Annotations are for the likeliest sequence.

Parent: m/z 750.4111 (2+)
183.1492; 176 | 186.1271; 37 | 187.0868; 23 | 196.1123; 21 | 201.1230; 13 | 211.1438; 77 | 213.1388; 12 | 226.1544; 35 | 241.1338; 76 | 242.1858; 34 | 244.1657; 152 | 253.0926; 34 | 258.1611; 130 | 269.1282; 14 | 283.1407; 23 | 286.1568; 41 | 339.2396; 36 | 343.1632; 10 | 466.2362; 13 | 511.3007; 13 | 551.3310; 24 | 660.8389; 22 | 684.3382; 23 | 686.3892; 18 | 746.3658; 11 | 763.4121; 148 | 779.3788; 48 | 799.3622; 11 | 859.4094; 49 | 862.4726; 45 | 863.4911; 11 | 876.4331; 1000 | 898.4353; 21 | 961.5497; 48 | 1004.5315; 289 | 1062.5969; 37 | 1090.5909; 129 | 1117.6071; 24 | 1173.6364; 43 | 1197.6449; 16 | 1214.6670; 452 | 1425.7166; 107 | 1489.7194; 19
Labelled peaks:
ion	m/z
internal PI-CO	183.1492
internal PI	211.1438
internal KP	226.1544
internal IK	242.1858
a2	258.1611
internal PGQ	283.1407
b2	286.1568
internal PIK	339.2396
y4	466.2362
y7	779.3788
y8-NH3	859.4094
y8	876.4331
y9	1004.5315
y10	1117.6071
y11-NH3	1197.6449
y11	1214.6670
Likeliest peptide: WVPIKPGQQGFSR - secure
PTMs: none
Elemental formula: C70H106N20O17
Precursor error: +2.1 ppm
Bonds covered: 6 of 12
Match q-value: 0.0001
Order not fixed by the main ion series: W1-V2, G7-Q9, G10-R13

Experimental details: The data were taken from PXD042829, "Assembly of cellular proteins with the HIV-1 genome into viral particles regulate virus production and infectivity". Organism of origin: Homo sapiens. Recorded for this sample: strain: SupT1; material: Flag immunoprecipitate from cell lysate. Enzyme used for proteolysis: trypsin. Mass spectrometer: Q Exactive. Charge deconvolution was applied to those fragments whose charge was readable.